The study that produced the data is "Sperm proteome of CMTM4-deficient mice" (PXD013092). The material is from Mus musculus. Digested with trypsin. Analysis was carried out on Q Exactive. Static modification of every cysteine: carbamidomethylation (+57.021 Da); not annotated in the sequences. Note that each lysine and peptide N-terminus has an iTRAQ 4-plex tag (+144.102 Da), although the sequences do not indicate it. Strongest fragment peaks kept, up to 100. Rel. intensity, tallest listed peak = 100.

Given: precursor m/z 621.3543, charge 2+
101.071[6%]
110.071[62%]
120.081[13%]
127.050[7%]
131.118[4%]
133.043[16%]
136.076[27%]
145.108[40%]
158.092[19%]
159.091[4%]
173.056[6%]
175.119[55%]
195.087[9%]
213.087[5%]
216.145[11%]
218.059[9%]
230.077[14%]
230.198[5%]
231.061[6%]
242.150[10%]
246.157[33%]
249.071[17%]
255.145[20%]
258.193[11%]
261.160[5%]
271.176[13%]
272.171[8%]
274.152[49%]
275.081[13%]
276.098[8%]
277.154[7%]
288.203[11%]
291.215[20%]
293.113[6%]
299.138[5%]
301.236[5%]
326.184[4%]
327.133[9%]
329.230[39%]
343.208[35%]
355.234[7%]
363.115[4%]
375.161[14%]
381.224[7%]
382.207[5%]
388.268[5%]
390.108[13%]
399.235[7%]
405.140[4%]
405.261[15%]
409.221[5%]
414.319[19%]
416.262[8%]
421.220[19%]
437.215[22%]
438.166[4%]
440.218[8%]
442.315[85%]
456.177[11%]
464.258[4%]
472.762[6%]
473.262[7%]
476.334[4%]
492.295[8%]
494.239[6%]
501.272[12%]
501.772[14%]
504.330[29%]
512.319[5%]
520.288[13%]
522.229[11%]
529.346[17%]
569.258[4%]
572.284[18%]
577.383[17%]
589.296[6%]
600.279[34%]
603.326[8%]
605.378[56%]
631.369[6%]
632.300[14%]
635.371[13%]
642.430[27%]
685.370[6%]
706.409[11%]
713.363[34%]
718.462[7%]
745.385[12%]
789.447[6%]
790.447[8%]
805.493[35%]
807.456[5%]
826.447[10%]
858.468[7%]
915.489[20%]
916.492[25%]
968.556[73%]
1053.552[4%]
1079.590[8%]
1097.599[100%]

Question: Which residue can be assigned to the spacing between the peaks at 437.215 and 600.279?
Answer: A residue mass of 163.063, that of tyrosine (Y), matches the observed gap of 163.064.

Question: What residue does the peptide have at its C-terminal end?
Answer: Residue: arginine (R).

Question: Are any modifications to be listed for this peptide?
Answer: No, none.

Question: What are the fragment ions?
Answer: y1 +R 175.119, y2 +L 288.203, y3 +Q 416.262, y4 +L 529.346, y5 +L 642.430, y6 +Y 805.493, y7 +Y 968.556, b1 +E 274.152, b2 +Y 437.215, b3 +Y 600.279, b4 +L 713.363, b5 +L 826.447, y1-NH3 158.092, y2-NH3 271.176, y3-NH3 399.235, y4-NH3 512.319, a1 246.157, a2 409.221, a3 572.284, a4 685.370, int. LLQ 355.234, int. YYL 440.218, Imm-Q 101.071, Imm-Y 136.076, tag ion 145.108

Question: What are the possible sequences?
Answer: EYYLLQLR, very high

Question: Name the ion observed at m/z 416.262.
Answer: Ion y3 is the peak at m/z 416.262: the last 3 residues (QLR), charge 1+.

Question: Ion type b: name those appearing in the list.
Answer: b1, b2, b3, b4 and b5.

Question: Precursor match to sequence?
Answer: The calculated m/z equals 621.3542; accordingly, the error equals +0.2 ppm.

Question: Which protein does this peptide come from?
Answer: Immunoglobulin-binding protein 1b (Igbp1b, Q9QZ29), residues 193 to 200.